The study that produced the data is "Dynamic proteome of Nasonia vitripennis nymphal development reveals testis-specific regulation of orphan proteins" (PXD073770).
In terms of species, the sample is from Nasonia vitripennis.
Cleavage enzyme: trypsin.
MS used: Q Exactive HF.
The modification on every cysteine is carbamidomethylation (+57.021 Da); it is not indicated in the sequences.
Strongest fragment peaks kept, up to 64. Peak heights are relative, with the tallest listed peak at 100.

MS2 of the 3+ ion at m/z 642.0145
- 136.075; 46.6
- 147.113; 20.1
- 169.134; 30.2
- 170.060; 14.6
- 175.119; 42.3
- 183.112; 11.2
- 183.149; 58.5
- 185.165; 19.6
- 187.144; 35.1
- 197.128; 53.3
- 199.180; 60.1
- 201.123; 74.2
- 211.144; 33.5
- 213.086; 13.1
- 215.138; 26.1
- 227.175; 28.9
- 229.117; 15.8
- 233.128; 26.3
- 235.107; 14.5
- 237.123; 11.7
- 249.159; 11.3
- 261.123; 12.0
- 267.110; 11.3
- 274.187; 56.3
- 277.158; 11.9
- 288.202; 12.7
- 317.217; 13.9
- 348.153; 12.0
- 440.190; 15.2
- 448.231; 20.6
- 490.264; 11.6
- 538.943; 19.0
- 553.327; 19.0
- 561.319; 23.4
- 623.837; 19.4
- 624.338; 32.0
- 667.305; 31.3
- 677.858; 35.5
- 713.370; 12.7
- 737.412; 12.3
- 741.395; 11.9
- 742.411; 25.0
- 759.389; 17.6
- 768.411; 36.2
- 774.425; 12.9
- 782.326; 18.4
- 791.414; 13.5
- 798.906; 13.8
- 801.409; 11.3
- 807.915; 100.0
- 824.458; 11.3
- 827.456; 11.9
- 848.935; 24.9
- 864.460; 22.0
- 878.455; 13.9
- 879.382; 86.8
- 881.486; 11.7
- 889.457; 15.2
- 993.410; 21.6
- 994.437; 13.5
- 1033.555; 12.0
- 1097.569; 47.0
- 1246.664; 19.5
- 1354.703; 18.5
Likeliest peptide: VPLPYSGISELSQHQLR
Chance of being right: 99%
PTMs: none; Formula: C86H138N24O26; Calculated monoisotopic mass: 1923.0214 Da; Cleavages seen: 8 of 16
Labelled peaks:
- 136.075; 46.6 Imm-Y
- 147.113; 20.1 unassigned
- 169.134; 30.2 a2
- 170.060; 14.6 unassigned
- 175.119; 42.3 y1
- 183.112; 11.2 unassigned
- 183.149; 58.5 unassigned
- 185.165; 19.6 unassigned
- 187.144; 35.1 unassigned
- 197.128; 53.3 b2
- 199.180; 60.1 unassigned
- 201.123; 74.2 unassigned
- 211.144; 33.5 unassigned
- 213.086; 13.1 unassigned
- 215.138; 26.1 unassigned
- 227.175; 28.9 unassigned
- 229.117; 15.8 unassigned
- 233.128; 26.3 unassigned
- 235.107; 14.5 unassigned
- 237.123; 11.7 unassigned
- 249.159; 11.3 unassigned
- 261.123; 12.0 unassigned
- 267.110; 11.3 unassigned
- 274.187; 56.3 unassigned
- 277.158; 11.9 unassigned
- 288.202; 12.7 y2
- 317.217; 13.9 unassigned
- 348.153; 12.0 int PYS
- 440.190; 15.2 unassigned
- 448.231; 20.6 unassigned
- 490.264; 11.6 unassigned
- 538.943; 19.0 y14^3
- 553.327; 19.0 unassigned
- 561.319; 23.4 unassigned
- 623.837; 19.4 unassigned
- 624.338; 32.0 unassigned
- 667.305; 31.3 unassigned
- 677.858; 35.5 y12^2
- 713.370; 12.7 unassigned
- 737.412; 12.3 unassigned
- 741.395; 11.9 unassigned
- 742.411; 25.0 unassigned
- 759.389; 17.6 y13^2
- 768.411; 36.2 y6
- 774.425; 12.9 unassigned
- 782.326; 18.4 unassigned
- 791.414; 13.5 unassigned
- 798.906; 13.8 y14-H2O^2
- 801.409; 11.3 unassigned
- 807.915; 100.0 y14^2
- 824.458; 11.3 unassigned
- 827.456; 11.9 unassigned
- 848.935; 24.9 unassigned
- 864.460; 22.0 y15^2
- 878.455; 13.9 unassigned
- 879.382; 86.8 unassigned
- 881.486; 11.7 unassigned
- 889.457; 15.2 unassigned
- 993.410; 21.6 unassigned
- 994.437; 13.5 unassigned
- 1033.555; 12.0 unassigned
- 1097.569; 47.0 y9
- 1246.664; 19.5 unassigned
- 1354.703; 18.5 y12